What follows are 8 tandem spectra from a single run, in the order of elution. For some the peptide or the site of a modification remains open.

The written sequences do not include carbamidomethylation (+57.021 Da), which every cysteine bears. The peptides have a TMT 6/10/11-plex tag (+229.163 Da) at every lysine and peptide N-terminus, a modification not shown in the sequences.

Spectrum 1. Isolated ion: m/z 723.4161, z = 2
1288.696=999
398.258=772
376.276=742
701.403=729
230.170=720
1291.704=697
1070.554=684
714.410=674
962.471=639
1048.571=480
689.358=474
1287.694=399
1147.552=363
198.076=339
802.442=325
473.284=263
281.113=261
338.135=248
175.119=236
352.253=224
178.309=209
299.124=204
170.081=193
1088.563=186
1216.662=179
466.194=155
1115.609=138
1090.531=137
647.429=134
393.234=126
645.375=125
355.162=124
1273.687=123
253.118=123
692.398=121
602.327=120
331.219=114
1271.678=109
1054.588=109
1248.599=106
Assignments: nothing assigned
Leading candidate: none found

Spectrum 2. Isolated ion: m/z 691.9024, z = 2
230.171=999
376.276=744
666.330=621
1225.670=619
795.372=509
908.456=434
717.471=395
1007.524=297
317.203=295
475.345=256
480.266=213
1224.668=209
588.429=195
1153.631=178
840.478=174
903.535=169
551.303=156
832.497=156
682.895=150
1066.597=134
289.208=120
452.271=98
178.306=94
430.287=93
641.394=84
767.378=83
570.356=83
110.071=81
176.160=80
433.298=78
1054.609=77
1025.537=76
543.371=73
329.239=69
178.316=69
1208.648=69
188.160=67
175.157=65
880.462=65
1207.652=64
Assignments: 376.276: y1 | 475.345: y2 | 588.429: y3 | 717.471: y4 | 832.497: y5 | 903.535: y6 | 452.271: y6++ | 1066.597: y7 | 317.203: b1 | 480.266: b2 | 551.303: b3 | 666.330: b4 | 795.372: b5 | 908.456: b6 | 1007.524: b7 | 289.208: a1 | 767.378: a5 | 880.462: a6 | 682.895: precursor-H2O++ | 230.171: whole tag
Leading candidate: SYADELVK (confidence 0.99)
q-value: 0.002

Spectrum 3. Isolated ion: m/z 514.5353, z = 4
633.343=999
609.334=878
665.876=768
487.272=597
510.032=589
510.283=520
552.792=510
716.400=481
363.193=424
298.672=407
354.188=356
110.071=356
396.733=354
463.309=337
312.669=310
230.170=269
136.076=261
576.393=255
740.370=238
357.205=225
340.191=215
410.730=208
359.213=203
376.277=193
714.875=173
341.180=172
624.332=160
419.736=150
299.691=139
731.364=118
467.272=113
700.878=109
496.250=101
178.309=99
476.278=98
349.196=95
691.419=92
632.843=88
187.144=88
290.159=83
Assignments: 376.277: y1 | 463.309: y2 | 576.393: y3 | 357.205: y4++ | 496.250: y6++ | 552.792: y7++ | 609.334: y8++ | 665.876: y9++ | 716.400: y10++ | 359.213: b1 | 487.272: b2 | 624.332: b3 | 312.669: b3++ | 363.193: b4++ | 419.736: b5++ | 476.278: b6++ | 740.370: b10++ | 354.188: b4-H2O++ | 410.730: b5-H2O++ | 467.272: b6-H2O++ | 731.364: b10-H2O++ | 510.032: precursor-H2O++++ | 510.283: precursor-NH3++++ | 110.071: imm(H) | 136.076: imm(Y) | 230.170: whole tag
Leading candidate: EQHTLIIYDDLSK and a sodium ion in place of a proton (+21.982 Da), position not fixed by the fragments (confidence 0.90)
Source protein: ATP synthase subunit alpha, chloroplastic (atpA, P56757) | Residues: 254-266

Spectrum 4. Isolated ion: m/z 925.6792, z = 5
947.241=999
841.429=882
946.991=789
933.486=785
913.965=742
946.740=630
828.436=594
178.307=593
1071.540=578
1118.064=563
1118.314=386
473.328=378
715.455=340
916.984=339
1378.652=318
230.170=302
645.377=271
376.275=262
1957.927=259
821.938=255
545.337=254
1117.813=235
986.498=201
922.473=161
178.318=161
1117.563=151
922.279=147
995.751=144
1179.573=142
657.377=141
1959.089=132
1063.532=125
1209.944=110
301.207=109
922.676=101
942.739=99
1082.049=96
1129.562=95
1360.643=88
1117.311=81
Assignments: 376.275: y1 | 645.377: y4 | 545.337: y6++ | 1071.540: y15++ | 933.486: y19+++ | 301.207: b1 | 841.429: b5 | 913.965: b12++ | 828.436: b16+++ | 922.279: precursor-NH3^5 | 657.377: internal DPSK | 230.170: whole tag | 922.473: precursor-NH3^5 M+1 | 922.676: precursor-NH3^5 M+2
Leading candidate: AVYYDPETGKEDPSKN[Deamidated]GVCSNFLCDSKPGDK (confidence 0.60)

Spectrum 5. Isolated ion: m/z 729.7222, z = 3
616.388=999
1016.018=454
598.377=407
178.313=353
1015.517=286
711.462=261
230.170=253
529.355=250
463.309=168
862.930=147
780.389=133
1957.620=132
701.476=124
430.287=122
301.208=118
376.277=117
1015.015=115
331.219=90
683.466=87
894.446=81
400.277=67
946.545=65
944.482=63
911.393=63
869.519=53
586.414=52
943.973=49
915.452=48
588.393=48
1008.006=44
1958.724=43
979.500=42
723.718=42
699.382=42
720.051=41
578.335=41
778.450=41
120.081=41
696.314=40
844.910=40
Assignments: 376.277: y1 | 463.309: y2 | 578.335: y3 | 778.450: y5 | 946.545: y7 | 844.910: y14++ | 894.446: y15++ | 943.973: y16++ | 301.208: b1 | 400.277: b2 | 723.718: precursor-H2O+++ | 120.081: imm(F) | 230.170: whole tag | 944.482: y16++ M+1
Leading candidate: AVVEGCGGIFPASIDSK, carrying a sodium ion in place of a proton (+21.982 Da) at an undetermined site (confidence 0.90)

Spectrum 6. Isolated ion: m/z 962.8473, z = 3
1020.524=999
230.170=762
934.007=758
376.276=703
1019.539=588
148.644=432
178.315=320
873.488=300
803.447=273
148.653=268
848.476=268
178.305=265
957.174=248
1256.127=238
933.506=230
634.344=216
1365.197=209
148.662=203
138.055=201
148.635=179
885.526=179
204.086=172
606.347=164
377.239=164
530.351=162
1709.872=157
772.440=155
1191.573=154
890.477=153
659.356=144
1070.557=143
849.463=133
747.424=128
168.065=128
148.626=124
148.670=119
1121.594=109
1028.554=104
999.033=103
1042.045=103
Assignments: 376.276: y1 | 803.447: y6 | 890.477: y7 | 1191.573: y10 | 933.506: y14++ | 377.239: b1 | 634.344: b3 | 747.424: b4 | 848.476: b5 | 1020.524: b7 | 934.007: b13++ | 1042.045: b15++ | 606.347: a3 | 659.356: internal KGDE | 230.170: whole tag
Leading candidate: FQELTGN[Deamidated]GIFKGDESPGSADK via the M+1 peak (confidence 0.90)

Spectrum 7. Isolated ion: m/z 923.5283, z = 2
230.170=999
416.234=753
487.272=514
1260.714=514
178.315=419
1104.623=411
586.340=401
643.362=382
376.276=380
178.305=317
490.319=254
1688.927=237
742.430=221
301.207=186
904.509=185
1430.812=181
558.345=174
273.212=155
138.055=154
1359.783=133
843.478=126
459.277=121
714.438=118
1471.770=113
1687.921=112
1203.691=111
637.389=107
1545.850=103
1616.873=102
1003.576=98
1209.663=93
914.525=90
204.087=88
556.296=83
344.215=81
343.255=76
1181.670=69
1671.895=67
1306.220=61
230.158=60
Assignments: 376.276: y1 | 490.319: y2 | 637.389: y3 | 904.509: y6 | 1003.576: y7 | 1104.623: y8 | 1203.691: y9 | 1260.714: y10 | 1359.783: y11 | 1430.812: y12 | 1545.850: y13 | 301.207: b1 | 416.234: b2 | 487.272: b3 | 586.340: b4 | 643.362: b5 | 742.430: b6 | 843.478: b7 | 1209.663: b11 | 273.212: a1 | 459.277: a3 | 558.345: a4 | 714.438: a6 | 1181.670: a11 | 914.525: precursor-H2O++ | 230.170: whole tag
Leading candidate: ADAVGVTVD[Dehydrated]GLFNK (confidence 0.85)
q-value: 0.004

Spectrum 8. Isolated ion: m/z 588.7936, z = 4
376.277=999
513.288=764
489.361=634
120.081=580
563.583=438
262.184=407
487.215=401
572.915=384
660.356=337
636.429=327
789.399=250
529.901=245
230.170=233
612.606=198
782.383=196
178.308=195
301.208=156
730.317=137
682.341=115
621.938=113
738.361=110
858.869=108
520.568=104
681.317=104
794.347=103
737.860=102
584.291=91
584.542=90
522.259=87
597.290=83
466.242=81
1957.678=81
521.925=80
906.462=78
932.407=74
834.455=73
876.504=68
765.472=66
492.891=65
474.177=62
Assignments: 376.277: y1 | 489.361: y2 | 636.429: y3 | 765.472: y4 | 597.290: y7++ | 682.341: y9++ | 782.383: y11++ | 301.208: b1 | 513.288: b3 | 660.356: b4 | 789.399: b5 | 876.504: y5-NH3 | 737.860: y10-H2O++ | 584.291: precursor-H2O++++ | 584.542: precursor-NH3++++ | 120.081: imm(F) | 230.170: whole tag | 738.361: y10-H2O++ M+1
Leading candidate: APDFEAEAVFDQEFIK and a calcium ion in place of two protons (+37.947 Da), position not fixed by the fragments (confidence 0.90)

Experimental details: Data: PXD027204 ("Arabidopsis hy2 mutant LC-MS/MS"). The sample material stems from Arabidopsis thaliana. The study asks how the phytochromobilin synthase gene HY2 takes part in the salt stress response of Arabidopsis. Seedlings of wild type (Col-4) and the hy2 mutant were treated with 200 mM NaCl or water (mock) for 5 h. Proteins were compared by TMT6-labelled quantitative proteomics with peptide pre-fractionation. Seedlings lysed in urea/SDS buffer, FASP digestion, TMT6 labelling, offline pre-fractionation on Ultimate 3000, nano-LC-MS/MS on Orbitrap Fusion Lumos with EASY-nLC; Proteome Discoverer 2.1 and Scaffold Q+. The sample: strain: Col-4; material: seedlings; genotype: wild type; medium: half-strength Murashige and Skoog, 1% sucrose, agar; fraction: 5. The digesting enzyme was trypsin. How were the spectra acquired? On Orbitrap Fusion Lumos, using HCD.